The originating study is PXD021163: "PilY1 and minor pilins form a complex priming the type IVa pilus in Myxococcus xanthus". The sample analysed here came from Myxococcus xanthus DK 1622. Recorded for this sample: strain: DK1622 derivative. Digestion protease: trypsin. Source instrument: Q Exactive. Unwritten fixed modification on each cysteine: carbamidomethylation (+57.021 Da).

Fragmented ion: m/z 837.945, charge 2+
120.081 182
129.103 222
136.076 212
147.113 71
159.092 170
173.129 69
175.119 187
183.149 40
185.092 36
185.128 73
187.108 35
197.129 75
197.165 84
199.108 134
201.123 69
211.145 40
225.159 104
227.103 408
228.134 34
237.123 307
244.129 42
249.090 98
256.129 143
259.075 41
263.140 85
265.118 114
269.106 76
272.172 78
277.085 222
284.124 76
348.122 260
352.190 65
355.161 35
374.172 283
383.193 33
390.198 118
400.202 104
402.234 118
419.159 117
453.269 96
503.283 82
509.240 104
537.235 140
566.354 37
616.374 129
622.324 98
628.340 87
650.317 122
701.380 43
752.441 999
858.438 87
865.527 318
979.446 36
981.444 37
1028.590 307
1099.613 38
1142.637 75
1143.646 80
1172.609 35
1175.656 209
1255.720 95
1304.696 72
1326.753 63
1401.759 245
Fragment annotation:
120.08 imm. F
136.08 imm. Y
175.12 y1
256.13 b3-H2O
272.17 y2
374.17 int. PEF
537.24 int. PEFY
650.32 int. PEFYL
701.38 y12²⁺
752.44 y7
865.53 y8
1028.59 y9
1175.66 y10
1304.70 y11
1401.76 y12
Candidate sequences:
  SSVPEFYLPLAQAPR (near certain, 99%)
Formula: C78H119N19O22 | From protein: ABC transporter ATP-binding protein (MXAN_5168, Q1D202) | Location: 611-625 | Species: Myxococcus xanthus | Measured neutral mass: 1673.875 Da | Order not fixed by the main ion series: S1-V3, P9-A13